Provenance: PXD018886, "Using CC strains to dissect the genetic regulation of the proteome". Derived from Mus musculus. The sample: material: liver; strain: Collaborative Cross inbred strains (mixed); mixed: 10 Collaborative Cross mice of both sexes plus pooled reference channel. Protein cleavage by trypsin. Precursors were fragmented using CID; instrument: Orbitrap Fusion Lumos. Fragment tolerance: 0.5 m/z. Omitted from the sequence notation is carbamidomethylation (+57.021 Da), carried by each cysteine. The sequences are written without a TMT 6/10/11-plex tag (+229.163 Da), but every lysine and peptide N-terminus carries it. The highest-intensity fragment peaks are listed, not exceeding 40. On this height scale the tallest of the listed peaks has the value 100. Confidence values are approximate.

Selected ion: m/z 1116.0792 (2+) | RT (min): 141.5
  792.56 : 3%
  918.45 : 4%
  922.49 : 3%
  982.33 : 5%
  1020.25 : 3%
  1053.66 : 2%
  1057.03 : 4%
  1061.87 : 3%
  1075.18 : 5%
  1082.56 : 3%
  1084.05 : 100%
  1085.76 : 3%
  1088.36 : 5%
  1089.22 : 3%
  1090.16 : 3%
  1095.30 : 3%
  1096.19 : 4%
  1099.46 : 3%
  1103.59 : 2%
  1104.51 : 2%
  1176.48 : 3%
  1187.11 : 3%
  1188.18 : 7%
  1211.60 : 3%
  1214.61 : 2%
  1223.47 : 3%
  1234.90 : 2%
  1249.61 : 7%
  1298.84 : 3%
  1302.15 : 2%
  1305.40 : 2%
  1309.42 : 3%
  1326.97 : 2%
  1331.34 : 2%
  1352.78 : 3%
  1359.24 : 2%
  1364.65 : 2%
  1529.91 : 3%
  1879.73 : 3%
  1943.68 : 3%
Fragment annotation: 922.49 y8, 1249.61 y11 +TLL, 1364.65 y12 +D, 982.33 b6, 1309.42 b9 +TLL, 1943.68 b15
ID: M[+15.9949]FTLEDTLLGYIADDLR
Est. probability: 0.90
Bonds covered: 4 of 16
From protein: ADP-ribosyl cyclase/cyclic ADP-ribose hydrolase 1 (Cd38, P56528)
Protein positions: 146-162
Organism: Mus musculus
Neutral mass: 2230.144 Da
Order taken from the database: M1-E5, T7-L9, G10-D15, L16-R17